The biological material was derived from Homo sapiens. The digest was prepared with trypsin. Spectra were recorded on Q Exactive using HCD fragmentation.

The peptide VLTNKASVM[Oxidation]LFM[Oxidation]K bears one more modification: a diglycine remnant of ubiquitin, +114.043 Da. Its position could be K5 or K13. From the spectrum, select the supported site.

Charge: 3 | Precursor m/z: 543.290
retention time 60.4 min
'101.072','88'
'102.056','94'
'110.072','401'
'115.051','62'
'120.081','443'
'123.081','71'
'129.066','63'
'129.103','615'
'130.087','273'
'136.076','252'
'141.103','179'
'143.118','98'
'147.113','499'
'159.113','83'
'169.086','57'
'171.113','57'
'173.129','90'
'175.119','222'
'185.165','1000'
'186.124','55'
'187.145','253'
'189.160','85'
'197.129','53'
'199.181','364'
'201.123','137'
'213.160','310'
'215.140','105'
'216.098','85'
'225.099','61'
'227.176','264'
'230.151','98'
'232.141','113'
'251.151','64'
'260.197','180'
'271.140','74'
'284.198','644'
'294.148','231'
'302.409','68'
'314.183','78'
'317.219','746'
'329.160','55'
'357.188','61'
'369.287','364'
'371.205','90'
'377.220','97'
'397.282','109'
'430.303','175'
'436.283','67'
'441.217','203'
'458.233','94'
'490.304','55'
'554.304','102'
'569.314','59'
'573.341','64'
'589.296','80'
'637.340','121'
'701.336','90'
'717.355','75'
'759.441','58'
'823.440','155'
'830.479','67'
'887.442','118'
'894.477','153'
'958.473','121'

A modification at K5 accounts for y1 at 147.113, y2 at 294.148 and y3 at 441.217, whereas one at K13 does not. The answer is K5, corresponding to VLTNK[GG]ASVM[Oxidation]LFM[Oxidation]K.

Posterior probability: 99%
Assigned peaks: 120.081 is imm(F), 129.103 is y1-H2O, 130.087 is y1-NH3, 147.113 is y1, 185.165 is a2, 213.160 is b2, 230.151 is y2-CH4SO, 294.148 is y2, 377.220 is y3-CH4SO, 441.217 is y3, 458.233 is internal TNK[GG], 490.304 is y4-CH4SO, 554.304 is y4, 637.340 is y5-CH4SO, 701.336 is y5, 823.440 is y7-CH4SO, 887.442 is y7, 894.477 is y8-CH4SO, 958.473 is y8